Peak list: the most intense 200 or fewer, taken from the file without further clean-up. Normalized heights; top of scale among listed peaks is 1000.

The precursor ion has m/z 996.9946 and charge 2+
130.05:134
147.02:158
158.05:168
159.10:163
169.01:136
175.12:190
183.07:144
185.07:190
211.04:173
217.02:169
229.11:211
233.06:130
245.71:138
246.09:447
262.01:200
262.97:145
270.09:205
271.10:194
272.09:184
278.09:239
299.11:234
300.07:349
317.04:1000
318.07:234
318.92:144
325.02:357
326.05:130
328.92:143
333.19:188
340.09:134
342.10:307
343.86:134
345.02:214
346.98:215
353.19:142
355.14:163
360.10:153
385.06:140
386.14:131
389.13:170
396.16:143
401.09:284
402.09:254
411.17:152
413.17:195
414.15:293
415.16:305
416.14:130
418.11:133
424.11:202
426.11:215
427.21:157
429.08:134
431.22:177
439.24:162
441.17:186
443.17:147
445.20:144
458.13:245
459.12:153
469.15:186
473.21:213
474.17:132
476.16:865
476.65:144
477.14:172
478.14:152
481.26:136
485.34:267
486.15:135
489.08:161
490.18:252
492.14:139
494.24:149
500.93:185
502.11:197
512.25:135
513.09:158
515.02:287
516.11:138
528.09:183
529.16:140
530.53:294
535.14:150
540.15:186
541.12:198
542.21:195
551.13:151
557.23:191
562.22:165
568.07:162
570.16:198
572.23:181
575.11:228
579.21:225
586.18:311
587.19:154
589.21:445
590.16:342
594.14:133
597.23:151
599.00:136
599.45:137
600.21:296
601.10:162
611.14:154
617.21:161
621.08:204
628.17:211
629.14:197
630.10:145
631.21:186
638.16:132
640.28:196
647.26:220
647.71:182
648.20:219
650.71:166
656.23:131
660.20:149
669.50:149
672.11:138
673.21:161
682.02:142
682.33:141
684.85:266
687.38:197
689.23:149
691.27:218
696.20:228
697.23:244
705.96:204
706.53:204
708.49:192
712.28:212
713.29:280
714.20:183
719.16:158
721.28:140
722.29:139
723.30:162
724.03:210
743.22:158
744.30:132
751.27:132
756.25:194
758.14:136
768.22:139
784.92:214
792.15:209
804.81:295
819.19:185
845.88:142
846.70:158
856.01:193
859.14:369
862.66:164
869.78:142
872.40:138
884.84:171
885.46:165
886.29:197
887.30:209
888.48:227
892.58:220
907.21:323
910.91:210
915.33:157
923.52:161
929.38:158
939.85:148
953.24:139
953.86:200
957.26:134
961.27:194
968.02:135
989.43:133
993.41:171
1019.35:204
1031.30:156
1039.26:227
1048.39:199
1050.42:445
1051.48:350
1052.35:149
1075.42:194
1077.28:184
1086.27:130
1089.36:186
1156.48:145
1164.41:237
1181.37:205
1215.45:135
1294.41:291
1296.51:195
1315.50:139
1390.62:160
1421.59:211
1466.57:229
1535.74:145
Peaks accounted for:
147.02	y1
278.09	y2
476.16	y4
589.21	y5
993.41	y9
1050.42	y10
1181.37	y11
246.09	b2
317.04	b3
529.16	b5
586.18	b6
130.05	y1-NH3
458.13	y4-H2O
572.23	y5-NH3
300.07	b3-NH3
413.17	b4-NH3
512.25	b5-NH3
682.33	b7-NH3
587.19	b6 13C
1051.48	y10 13C
Peptide: MNAIVGIIMGSDSDLPTMK
Assignment confidence: confident
Other contenders: none
Modifications: none
Molecular formula: C84H145N21O28S3
Error: +0.8 ppm
Explained intensity: 16%
Bonds covered: 11 of 18
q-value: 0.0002
Measured neutral mass: 1991.975 Da
Order taken from the database: M1-N2, I4-V5, S11-D14, P16-T17

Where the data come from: The sample was prepared from Trichodesmium erythraeum IMS101. The sample: strain: IMS101. Peptides were produced with trypsin as the protease. Instrument of acquisition: Orbitrap Fusion. MS2 resolution: low (0.5 m/z tolerance).